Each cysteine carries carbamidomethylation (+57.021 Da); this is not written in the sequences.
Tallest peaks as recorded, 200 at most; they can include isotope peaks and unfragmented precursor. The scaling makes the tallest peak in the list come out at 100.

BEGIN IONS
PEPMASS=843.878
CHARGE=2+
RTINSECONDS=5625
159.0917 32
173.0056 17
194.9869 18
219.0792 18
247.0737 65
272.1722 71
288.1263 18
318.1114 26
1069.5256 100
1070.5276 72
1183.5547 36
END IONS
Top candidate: DMAWNPNENVGNPTK, 90%
Mods: none
Chemical formula: C71H107N21O25S
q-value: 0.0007
From protein: Uncharacterized protein (THAPSDRAFT_2311, B8BU02)
Residues: 109-123
Measured neutral mass: 1685.741 Da
Order not fixed by the main ion series: D1-M2, P6-K15
Peak labels: y(10) 1069.5256, y(11) 1183.5547, b(2) 247.0737, b(3) 318.1114, a(2) 219.0792, imm W 159.0917, y(10) 13C 1070.5276

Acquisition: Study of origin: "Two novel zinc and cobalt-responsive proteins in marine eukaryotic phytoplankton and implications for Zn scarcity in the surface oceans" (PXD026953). The study asks how marine diatoms respond at the proteome level to scarce zinc and cobalt, and identifies two Zn/Co responsive proteins (ZCRP-A and ZCRP-B). In this dataset, Thalassiosira pseudonana cultures grown with added zinc (no cobalt) or with a range of added cobalt (no zinc) were analysed by label-free global proteomics. Digestion enzyme: trypsin. Source instrument: Q Exactive.